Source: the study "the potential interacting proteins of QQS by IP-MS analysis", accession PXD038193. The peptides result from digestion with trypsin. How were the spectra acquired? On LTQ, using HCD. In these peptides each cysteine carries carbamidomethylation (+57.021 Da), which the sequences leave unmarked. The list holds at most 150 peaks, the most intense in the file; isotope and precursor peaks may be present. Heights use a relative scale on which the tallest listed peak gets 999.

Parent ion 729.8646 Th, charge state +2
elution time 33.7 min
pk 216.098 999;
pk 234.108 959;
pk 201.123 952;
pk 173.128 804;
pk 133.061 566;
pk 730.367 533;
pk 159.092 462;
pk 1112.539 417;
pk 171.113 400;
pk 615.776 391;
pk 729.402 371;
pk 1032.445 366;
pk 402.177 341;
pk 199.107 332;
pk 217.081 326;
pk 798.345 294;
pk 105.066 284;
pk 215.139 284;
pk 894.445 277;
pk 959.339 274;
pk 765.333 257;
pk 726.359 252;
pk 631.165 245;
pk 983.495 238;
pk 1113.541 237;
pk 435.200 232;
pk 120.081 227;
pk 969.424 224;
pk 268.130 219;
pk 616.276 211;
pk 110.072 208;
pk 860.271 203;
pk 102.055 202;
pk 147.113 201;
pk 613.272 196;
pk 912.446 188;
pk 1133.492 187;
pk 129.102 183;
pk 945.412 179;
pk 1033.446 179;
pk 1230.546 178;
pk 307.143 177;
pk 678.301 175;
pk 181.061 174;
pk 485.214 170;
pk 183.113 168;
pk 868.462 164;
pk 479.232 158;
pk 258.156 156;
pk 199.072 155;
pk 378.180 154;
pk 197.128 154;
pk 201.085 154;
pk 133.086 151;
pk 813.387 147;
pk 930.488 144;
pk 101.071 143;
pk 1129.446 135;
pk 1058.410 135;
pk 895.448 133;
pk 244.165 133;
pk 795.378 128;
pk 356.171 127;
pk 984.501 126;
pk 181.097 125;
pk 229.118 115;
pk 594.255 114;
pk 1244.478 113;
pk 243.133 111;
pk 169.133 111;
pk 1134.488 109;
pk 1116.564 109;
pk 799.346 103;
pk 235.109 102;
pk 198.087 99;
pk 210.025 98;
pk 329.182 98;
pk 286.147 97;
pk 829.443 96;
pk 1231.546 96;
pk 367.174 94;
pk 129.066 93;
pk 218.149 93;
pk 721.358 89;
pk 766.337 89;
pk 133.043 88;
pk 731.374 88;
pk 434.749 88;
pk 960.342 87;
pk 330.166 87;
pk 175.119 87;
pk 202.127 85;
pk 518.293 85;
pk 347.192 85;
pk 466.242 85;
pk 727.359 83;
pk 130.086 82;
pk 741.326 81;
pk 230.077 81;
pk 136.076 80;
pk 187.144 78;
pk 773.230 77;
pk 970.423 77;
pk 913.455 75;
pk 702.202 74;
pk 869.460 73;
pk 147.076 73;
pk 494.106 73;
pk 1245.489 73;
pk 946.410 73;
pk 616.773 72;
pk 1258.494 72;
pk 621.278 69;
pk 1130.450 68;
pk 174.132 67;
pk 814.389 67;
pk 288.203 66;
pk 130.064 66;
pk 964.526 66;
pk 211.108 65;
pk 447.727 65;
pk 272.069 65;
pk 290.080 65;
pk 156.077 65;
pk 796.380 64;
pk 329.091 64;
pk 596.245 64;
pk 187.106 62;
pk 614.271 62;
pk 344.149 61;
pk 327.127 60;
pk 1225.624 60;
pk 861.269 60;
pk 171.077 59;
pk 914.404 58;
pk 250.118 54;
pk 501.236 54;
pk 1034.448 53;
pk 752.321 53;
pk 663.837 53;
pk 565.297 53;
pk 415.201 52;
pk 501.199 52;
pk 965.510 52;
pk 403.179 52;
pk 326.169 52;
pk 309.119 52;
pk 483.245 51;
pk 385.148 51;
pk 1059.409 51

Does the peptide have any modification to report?
Modifications to report: none.

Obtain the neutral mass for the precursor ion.
Neutral mass = 2 × (m/z − 1.00728) = 1457.715 Da.

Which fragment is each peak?
y1 = 133.061, y2 = 234.108, y3 = 347.192, b3 = 356.171, b4 = 485.214, b5 = 613.272, b6 = 726.359, b7 = 813.387, b9 = 983.495, b10 = 1112.539, b11 = 1225.624, b12(2+) = 663.837, y2-18 = 216.098, y2-17 = 217.081, y3-18 = 329.182, y3-17 = 330.166, b5-17 = 596.245, b7-18 = 795.378, b8-18 = 894.445, b8-18(2+) = 447.727, b9-18(2+) = 483.245, imm(Q) = 101.071, imm(E) = 102.055, imm(H) = 110.072, imm(F) = 120.081, y2 M+1 = 235.109, b5 M+1 = 614.271, b6 M+1 = 727.359, b7-18 M+1 = 796.380, b7 M+1 = 814.389, b8-18 M+1 = 895.448, b9 M+1 = 984.501, b10 M+1 = 1113.541

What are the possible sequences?
AFHEQLSVAEITN 0.99

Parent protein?
Tubulin alpha-2 chain (TUBA2, B9DGT7), residues 281 to 293 (shared; other genes: 4).

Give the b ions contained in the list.
b3, b4, b5, b6, b7, b9, b10, b11 and b12.

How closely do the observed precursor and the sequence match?
Error -0.3 ppm vs. calculated m/z 729.8648.

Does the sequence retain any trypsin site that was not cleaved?
The peptide contains none.